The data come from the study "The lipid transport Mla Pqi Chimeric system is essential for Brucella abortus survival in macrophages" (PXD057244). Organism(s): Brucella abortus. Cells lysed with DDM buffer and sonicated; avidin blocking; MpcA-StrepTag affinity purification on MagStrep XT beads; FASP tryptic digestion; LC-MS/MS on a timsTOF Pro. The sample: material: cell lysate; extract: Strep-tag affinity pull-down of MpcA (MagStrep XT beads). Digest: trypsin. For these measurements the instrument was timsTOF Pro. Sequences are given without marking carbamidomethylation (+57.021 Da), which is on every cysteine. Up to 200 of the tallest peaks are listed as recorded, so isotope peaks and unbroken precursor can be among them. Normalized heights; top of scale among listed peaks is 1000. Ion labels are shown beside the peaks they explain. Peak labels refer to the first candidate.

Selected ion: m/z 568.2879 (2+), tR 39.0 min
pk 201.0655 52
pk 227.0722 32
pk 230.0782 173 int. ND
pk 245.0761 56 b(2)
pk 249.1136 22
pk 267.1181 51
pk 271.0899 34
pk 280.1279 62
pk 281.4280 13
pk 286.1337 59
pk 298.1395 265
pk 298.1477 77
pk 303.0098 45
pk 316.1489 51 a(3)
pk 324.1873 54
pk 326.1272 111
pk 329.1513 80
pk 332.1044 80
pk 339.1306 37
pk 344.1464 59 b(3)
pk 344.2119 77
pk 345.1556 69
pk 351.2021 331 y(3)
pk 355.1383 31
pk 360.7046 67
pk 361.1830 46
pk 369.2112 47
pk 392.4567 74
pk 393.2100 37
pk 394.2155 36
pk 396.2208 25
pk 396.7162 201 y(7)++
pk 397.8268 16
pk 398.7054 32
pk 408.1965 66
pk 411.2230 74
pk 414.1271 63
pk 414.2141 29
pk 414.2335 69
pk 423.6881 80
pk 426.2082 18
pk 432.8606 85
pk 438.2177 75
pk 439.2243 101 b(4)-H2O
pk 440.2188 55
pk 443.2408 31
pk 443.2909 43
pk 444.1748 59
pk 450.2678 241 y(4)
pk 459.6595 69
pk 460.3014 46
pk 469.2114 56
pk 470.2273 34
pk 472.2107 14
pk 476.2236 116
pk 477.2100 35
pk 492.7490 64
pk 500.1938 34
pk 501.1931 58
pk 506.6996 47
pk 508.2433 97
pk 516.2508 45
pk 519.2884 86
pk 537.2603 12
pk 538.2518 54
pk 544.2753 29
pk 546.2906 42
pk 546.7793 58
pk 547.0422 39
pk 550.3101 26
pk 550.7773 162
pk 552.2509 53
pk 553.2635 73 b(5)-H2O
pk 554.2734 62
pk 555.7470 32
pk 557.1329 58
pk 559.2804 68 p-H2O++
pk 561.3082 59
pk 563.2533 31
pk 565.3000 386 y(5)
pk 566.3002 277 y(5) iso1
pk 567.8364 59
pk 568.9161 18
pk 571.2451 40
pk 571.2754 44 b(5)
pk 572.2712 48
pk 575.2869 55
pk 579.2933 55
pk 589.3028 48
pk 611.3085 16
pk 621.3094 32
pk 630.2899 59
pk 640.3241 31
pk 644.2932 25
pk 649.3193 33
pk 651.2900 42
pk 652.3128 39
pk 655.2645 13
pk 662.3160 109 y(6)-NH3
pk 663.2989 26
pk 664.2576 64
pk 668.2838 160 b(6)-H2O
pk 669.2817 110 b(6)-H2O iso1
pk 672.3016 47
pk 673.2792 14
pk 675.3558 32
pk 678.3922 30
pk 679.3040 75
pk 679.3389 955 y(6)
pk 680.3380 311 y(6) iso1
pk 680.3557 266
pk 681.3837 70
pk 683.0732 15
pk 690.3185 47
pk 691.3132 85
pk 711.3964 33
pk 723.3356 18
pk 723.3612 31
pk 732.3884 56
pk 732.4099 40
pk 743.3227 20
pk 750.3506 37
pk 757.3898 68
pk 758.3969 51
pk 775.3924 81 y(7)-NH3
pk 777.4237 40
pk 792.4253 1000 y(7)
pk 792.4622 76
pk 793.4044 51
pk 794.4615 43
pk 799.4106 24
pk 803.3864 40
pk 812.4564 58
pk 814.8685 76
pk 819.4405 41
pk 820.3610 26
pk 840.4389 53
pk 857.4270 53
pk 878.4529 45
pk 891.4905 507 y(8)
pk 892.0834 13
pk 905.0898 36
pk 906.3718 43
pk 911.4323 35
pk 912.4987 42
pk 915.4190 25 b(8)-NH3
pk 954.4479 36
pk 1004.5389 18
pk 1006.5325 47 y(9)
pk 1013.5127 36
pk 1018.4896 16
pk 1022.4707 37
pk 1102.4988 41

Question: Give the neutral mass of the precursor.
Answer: Computed: 1134.561 Da. Method: (m/z − 1.00728) × 2.

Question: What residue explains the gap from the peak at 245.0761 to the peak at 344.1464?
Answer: The interval measures 99.0703 and matches valine (V), residue mass 99.0684.

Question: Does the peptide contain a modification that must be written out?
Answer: No modification to report.

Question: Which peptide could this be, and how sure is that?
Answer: EDVLNDVFGK (0.99)